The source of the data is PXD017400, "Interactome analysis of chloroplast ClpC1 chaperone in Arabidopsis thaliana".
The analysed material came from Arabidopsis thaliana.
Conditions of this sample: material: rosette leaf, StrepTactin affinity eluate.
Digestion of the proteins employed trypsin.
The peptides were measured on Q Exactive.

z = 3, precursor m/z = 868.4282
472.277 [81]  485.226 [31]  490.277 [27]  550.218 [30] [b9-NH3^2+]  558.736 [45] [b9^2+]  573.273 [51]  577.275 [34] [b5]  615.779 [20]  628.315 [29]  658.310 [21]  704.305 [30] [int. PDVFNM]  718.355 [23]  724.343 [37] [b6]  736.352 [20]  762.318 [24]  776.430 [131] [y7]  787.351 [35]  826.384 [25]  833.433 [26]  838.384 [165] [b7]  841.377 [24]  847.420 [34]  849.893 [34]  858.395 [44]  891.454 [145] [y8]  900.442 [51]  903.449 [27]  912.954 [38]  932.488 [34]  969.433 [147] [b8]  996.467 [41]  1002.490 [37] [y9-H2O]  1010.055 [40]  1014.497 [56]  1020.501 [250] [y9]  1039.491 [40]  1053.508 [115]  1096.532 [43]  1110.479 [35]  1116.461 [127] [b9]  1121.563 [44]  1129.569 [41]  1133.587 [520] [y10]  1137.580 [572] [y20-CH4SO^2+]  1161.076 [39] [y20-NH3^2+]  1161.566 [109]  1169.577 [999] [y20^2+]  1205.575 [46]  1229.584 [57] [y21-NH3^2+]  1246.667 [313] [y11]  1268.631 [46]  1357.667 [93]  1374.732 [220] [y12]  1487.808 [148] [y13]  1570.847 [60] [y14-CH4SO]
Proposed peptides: {"(cam)-AHPDVFNMM(ox)LQILEDGRLTDSK": "45%", "AH(cam)PDVFNMM(ox)LQILEDGRLTDSK": "20%"}
Too few site-determining ions to place the modification firmly.
Observed mass: 2602.263 Da